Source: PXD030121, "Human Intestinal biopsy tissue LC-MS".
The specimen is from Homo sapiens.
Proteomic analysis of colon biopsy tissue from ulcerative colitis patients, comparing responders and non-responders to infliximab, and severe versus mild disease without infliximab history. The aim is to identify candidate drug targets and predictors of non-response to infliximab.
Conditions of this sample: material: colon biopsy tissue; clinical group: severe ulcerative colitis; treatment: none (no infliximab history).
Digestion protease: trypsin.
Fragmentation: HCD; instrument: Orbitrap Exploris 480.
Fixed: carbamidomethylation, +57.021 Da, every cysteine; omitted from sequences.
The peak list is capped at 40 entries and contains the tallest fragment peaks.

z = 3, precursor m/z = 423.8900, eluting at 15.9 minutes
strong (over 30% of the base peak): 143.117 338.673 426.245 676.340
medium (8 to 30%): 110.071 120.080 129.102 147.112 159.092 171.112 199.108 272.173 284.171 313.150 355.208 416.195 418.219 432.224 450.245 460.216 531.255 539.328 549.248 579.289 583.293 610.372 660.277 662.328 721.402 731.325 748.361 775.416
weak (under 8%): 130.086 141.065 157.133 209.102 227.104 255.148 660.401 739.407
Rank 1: KSN[-17.0265]FAEALAAHK
Assignment confidence: 65%
Other candidates: none of these, probability 35%
Observed mass: 1268.648 Da
Matched peaks:
mz,ion
147.11,y1
284.17,y2
355.21,y3
426.25,y4
539.33,y5
610.37,y6
739.41,y7
313.15,b3
460.22,b4
531.26,b5
129.10,y1-H2O
130.09,y1-NH3
721.40,y7-H2O
199.11,b2-NH3
432.22,a4
418.22,p-NH3+++
110.07,imm. H
120.08,imm. F